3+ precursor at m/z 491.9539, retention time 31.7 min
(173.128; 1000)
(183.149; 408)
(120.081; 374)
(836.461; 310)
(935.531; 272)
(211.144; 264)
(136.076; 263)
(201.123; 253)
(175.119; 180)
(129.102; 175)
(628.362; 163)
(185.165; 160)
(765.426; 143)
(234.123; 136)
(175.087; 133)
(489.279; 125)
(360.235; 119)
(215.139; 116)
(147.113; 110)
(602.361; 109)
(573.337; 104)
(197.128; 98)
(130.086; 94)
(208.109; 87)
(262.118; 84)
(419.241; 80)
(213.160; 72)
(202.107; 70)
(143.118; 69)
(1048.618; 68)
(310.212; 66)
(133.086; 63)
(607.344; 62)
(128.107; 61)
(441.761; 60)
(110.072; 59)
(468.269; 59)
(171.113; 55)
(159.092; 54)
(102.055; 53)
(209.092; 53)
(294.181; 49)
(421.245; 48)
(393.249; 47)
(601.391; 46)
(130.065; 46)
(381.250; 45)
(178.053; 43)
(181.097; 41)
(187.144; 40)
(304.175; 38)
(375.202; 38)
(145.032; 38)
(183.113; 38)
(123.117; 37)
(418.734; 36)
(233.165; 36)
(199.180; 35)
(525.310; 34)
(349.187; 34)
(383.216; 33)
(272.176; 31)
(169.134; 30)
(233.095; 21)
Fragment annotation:
mz,ion
175.119,y1 +R
360.235,y3 +GK
489.279,y4 +E
602.361,y5 +L
765.426,y6 +Y
383.216,y6²⁺
836.461,y7 +A
418.734,y7²⁺
935.531,y8 +V
468.269,y8²⁺
1048.618,y9 +I
573.337,y10²⁺ +P
201.123,b2 +SI
628.362,y11-H2O²⁺
183.113,b2-H2O
173.128,a2
143.118,VA-CO internal
171.113,VA internal
183.149,PI-CO internal
185.165,IV-CO internal
211.144,PI internal
213.160,IV internal
310.212,PIV internal
381.250,PIVA internal
102.055,imm. E
136.076,imm. Y
Assignment: SIQPIVAYLEGKR 0.99
Molecular formula: C67H112N18O19; Precursor error: +3.2 ppm; Cleavages seen: 10 of 12; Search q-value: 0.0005; Source protein: Hydrogenase accessory protein HypB (hypB, B5Y922); Residues: 219-231; Measured neutral mass: 1472.840 Da; Order not shown by the fragments: S1-I2, G11-K12

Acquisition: Recorded for this sample: organism: SEM1b microbial consortium (Ruminiclostridium thermocellum, Coprothermobacter proteolyticus, Methanothermobacter thermautotrophicus and others); material: cells from culture; medium: spruce cellulose medium; time: 13 h. Proteins were subjected to digestion with trypsin. MS/MS on Q Exactive, fragmentation by HCD.